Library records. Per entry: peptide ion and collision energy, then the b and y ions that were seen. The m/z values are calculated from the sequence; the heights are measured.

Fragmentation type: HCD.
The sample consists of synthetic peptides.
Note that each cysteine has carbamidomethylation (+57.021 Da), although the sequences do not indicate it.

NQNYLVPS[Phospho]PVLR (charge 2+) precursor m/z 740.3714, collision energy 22
- [175.119, 70] [y1]
- [243.109, 130] [b2]
- [357.152, 60] [b3]
- [484.324, 40] [y4]
- [520.215, 130] [b4]
- [633.299, 160] [b5]
- [683.350, 100] [y11^2]
- [732.367, 400] [b6]
- [748.375, 999] [y6]
- [847.444, 210] [y7]
- [960.528, 190] [y8]
- [1123.591, 80] [y9]
- [1237.634, 110] [y10]

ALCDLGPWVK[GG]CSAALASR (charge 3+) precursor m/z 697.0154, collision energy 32
- [175.119, 110] [y1]
- [185.128, 240] [b2]
- [262.151, 120] [y2]
- [333.188, 260] [y3]
- [345.159, 100] [b3]
- [446.272, 230] [y4]
- [460.186, 200] [b4]
- [517.309, 370] [y5]
- [539.277, 260] [y9^2]
- [588.346, 310] [y6]
- [588.811, 80] [y10^2]
- [630.292, 60] [b6]
- [675.378, 559] [y7]
- [681.851, 70] [y11^2]
- [730.377, 490] [y12^2]
- [758.888, 360] [y13^2]
- [815.430, 140] [y14^2]
- [835.409, 999] [y8]
- [872.944, 60] [y15^2]
- [913.424, 30] [b8]
- [952.959, 130] [y16^2]
- [1077.547, 679] [y9]
- [1176.615, 350] [y10]
- [1362.695, 90] [y11]
- [1459.747, 80] [y12]
- [1516.769, 70] [y13]

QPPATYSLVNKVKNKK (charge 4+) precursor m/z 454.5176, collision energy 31
- [147.113, 210] [y1]
- [226.119, 100] [b2]
- [275.208, 80] [y2]
- [319.878, 30] [y8^3]
- [323.171, 30] [b3]
- [357.573, 30] [y9^3]
- [372.758, 30] [y6^2]
- [386.584, 70] [y10^3]
- [389.251, 70] [y3]
- [394.208, 20] [b4]
- [429.780, 230] [y7^2]
- [440.938, 60] [y11^3]
- [479.314, 599] [y8^2]
- [495.256, 80] [b5]
- [498.300, 30] [y13^3]
- [517.346, 100] [y4]
- [530.651, 559] [y14^3]
- [535.856, 420] [y9^2]
- [563.002, 40] [y15^3]
- [579.372, 999] [y10^2]
- [616.414, 130] [y5]
- [660.904, 290] [y11^2]
- [711.427, 250] [y12^2]
- [744.509, 40] [y6]
- [746.946, 140] [y13^2]
- [795.472, 70] [y14^2]
- [858.552, 130] [y7]
- [957.620, 50] [y8]

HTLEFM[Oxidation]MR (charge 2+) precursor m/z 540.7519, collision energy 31
- [175.119, 180] [y1]
- [239.114, 999] [b2]
- [352.198, 30] [b3]
- [453.195, 50] [y3]
- [481.241, 90] [b4]
- [600.263, 150] [y4]
- [628.309, 50] [b5]
- [729.306, 230] [y5]
- [842.390, 639] [y6]
- [943.438, 539] [y7]

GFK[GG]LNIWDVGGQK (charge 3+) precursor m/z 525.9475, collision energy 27
- [147.113, 20] [y1]
- [205.097, 40] [b2]
- [244.645, 30] [y5^2]
- [275.171, 20] [y2]
- [332.193, 30] [y3]
- [337.685, 40] [b5^2]
- [389.214, 310] [y4]
- [394.227, 20] [b6^2]
- [395.198, 120] [y7^2]
- [447.235, 130] [b3]
- [451.740, 50] [y8^2]
- [487.266, 20] [b7^2]
- [488.283, 350] [y5]
- [544.780, 20] [b8^2]
- [560.319, 90] [b4]
- [565.304, 20] [y10^2]
- [603.310, 999] [y6]
- [674.362, 330] [b5]
- [686.373, 140] [y11^2]
- [787.446, 450] [b6]
- [789.389, 719] [y7]
- [902.473, 70] [y8]
- [1016.516, 30] [y9]
- [1088.552, 40] [b8]

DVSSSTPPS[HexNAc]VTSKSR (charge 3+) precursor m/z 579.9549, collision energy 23
- [215.103, 280] [b2]
- [302.135, 70] [b3]
- [389.167, 10] [b4]
- [577.246, 10] [b6]
- [581.309, 420] [y9^2]
- [631.833, 130] [y10^2]
- [675.349, 150] [y11^2]
- [718.865, 180] [y12^2]
- [762.381, 999] [y13^2]
- [1064.558, 10] [y8]
- [1161.611, 20] [y9]

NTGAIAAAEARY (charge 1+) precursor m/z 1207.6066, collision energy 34
- [216.098, 310] [b2]
- [273.119, 330] [b3]
- [338.182, 150] [y2]
- [344.156, 959] [b4]
- [409.219, 999] [y3]
- [457.241, 250] [b5]
- [528.278, 210] [b6]
- [538.262, 120] [y4]
- [599.315, 130] [b7]
- [609.299, 170] [y5]
- [670.352, 100] [b8]
- [680.336, 130] [y6]
- [751.373, 80] [y7]
- [799.394, 80] [b9]
- [864.457, 50] [y8]
- [935.495, 50] [y9]
- [992.516, 110] [y10]
- [1026.533, 529] [b11]
- [1093.564, 80] [y11]

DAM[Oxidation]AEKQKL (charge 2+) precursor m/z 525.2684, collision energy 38
- [132.102, 203] [y1]
- [187.071, 999] [b2]
- [260.197, 671] [y2]
- [334.107, 734] [b3]
- [388.255, 203] [y3]
- [405.144, 203] [b4]
- [432.236, 500] [y7^2]
- [467.755, 312] [y8^2]
- [516.350, 453] [y4]
- [534.186, 140] [b5]
- [645.393, 297] [y5]
- [716.430, 624] [y6]
- [790.340, 172] [b7]
- [863.466, 297] [y7]

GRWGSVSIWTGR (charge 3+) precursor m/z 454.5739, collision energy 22
- [175.119, 20] [y1]
- [232.140, 70] [y2]
- [260.137, 160] [y4^2]
- [316.679, 80] [y5^2]
- [322.169, 20] [b6^2]
- [333.188, 280] [y3]
- [360.195, 20] [y6^2]
- [365.685, 70] [b7^2]
- [422.227, 50] [b8^2]
- [515.267, 10] [b9^2]
- [519.267, 999] [y4]
- [544.263, 80] [b5]
- [632.352, 180] [y5]
- [643.331, 220] [b6]
- [719.383, 180] [y6]
- [730.363, 280] [b7]
- [843.447, 220] [b8]

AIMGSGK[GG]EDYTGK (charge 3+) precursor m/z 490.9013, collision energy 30
- [147.113, 120] [y1]
- [185.128, 380] [b2]
- [204.134, 260] [y2]
- [305.182, 200] [y3]
- [316.169, 10] [b3]
- [468.245, 190] [y4]
- [477.730, 110] [y7^2]
- [506.241, 190] [y8^2]
- [549.757, 390] [y9^2]
- [578.267, 490] [y10^2]
- [583.272, 210] [y5]
- [643.788, 999] [y11^2]
- [700.330, 40] [y12^2]
- [712.315, 350] [y6]
- [954.453, 90] [y7]
- [1011.474, 150] [y8]
- [1098.506, 90] [y9]
- [1155.528, 170] [y10]

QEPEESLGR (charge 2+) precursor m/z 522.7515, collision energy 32
- [175.119, 30] [y1]
- [232.140, 60] [y2]
- [258.108, 170] [b2]
- [345.224, 30] [y3]
- [394.201, 749] [y7^2]
- [432.257, 170] [y4]
- [561.299, 240] [y5]
- [690.342, 150] [y6]
- [787.394, 999] [y7]
- [916.437, 20] [y8]

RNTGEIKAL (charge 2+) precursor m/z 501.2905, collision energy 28
- [132.102, 110] [y1]
- [203.139, 200] [y2]
- [331.234, 110] [y3]
- [400.225, 60] [b7^2]
- [429.220, 30] [b4]
- [435.743, 959] [b8^2]
- [444.318, 40] [y4]
- [558.263, 450] [b5]
- [671.347, 999] [b6]
- [799.442, 420] [b7]

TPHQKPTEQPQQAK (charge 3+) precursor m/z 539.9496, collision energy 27
- [147.113, 182] [y1]
- [199.108, 272] [b2]
- [218.150, 182] [y2]
- [286.164, 182] [y5^2]
- [460.235, 91] [b8^2]
- [513.764, 91] [y9^2]
- [524.265, 182] [b9^2]
- [571.320, 908] [y5]
- [577.812, 182] [y10^2]
- [641.841, 272] [y11^2]
- [710.371, 999] [y12^2]
- [736.368, 91] [b13^2]
- [828.421, 91] [y7]
- [1026.521, 91] [y9]